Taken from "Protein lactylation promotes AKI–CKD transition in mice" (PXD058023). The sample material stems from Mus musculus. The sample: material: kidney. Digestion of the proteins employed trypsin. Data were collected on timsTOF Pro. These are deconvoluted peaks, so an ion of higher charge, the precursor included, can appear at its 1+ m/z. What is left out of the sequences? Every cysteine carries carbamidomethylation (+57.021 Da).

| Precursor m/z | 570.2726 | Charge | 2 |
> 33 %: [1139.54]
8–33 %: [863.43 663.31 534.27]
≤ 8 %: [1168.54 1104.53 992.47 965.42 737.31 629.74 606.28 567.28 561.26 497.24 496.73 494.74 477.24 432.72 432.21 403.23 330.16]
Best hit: FEK(+72.02)EMIDR - 75%
Peaks accounted for: 403.23 y3, 432.21 y6 2+, 477.24 b3, 496.73 y7 2+, 534.27 y4, 561.26 prec-H2O 2+, 606.28 b4, 663.31 y5, 737.31 b5, 863.43 y6, 965.42 b7, 992.47 y7, 1139.54 prec